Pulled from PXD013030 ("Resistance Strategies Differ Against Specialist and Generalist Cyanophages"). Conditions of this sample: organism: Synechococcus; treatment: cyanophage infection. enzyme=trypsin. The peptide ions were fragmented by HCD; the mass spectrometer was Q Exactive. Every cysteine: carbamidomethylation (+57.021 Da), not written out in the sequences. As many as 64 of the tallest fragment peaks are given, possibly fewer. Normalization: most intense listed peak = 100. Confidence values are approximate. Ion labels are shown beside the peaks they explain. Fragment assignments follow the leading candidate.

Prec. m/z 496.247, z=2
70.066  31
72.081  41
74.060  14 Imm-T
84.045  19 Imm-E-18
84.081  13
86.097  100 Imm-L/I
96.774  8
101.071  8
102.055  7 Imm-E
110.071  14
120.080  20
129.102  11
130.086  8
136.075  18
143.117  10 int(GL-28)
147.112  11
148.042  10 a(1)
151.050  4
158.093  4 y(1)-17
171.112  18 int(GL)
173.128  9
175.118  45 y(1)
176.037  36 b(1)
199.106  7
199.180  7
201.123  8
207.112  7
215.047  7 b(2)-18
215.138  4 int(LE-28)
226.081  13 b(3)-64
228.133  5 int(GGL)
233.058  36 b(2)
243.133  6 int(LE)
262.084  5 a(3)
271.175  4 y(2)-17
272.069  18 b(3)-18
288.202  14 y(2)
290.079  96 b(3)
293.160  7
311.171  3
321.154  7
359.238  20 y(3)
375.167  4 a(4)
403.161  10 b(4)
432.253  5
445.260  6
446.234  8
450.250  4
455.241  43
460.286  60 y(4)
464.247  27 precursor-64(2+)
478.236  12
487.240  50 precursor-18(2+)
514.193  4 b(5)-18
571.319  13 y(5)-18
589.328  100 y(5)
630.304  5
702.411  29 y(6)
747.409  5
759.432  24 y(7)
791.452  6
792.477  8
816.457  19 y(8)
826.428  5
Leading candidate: [+27.9949]-M[+15.9949]GGLETAIR (0.90)
PTMs: formylation on the N-terminus and oxidation on M1
Calculated monoisotopic mass: 990.4804 Da
Cleavages seen: 8 of 8
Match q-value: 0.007
Neutral mass: 990.479 Da